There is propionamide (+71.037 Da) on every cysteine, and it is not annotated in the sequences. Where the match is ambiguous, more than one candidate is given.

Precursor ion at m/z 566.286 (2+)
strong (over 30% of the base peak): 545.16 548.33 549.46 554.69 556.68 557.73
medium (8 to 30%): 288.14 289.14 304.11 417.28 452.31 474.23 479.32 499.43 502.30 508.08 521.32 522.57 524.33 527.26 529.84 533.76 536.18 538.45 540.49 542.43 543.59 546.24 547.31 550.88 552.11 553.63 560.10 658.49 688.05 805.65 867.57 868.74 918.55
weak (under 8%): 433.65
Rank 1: VGDSDLQLER (0.80)
Peak annotations: 304.11 (y2) | 417.28 (y3) | 474.23 (b5) | 527.26 (y4-H2O) | 545.16 (y4) | 546.24 (y4 13C) | 658.49 (y5)

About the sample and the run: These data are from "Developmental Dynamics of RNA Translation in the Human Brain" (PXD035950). This sample is of Homo sapiens origin. Proteolysis was carried out with trypsin. The mass spectrometer used was LTQ Orbitrap Velos, with CID as the fragmentation method. Fragment m/z values are accurate only to about 0.5.